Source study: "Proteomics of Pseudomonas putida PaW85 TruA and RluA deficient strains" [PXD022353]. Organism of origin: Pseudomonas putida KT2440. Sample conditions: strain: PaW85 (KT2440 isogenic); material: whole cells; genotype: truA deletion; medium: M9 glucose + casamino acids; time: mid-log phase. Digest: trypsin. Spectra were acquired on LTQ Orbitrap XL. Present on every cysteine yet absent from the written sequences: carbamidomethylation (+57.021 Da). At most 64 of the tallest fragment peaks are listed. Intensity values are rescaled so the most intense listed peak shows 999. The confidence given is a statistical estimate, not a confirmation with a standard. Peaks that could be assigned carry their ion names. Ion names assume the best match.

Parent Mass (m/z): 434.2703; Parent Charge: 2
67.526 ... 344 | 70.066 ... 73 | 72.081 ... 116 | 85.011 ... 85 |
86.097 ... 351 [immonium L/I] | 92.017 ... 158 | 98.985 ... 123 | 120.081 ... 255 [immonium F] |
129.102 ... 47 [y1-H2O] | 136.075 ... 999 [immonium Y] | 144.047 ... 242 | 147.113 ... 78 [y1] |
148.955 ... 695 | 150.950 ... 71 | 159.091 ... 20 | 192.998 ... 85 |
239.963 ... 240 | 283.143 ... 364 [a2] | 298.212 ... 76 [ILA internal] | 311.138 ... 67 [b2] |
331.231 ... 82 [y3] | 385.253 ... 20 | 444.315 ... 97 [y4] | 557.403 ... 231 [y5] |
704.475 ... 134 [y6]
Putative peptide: YFILALK (confidence 99%)
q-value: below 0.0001 | From protein: Uncharacterized protein (PP_3977, Q88FV1) | Protein positions: 214-220 | Species: Pseudomonas putida | Observed mass: 866.526 Da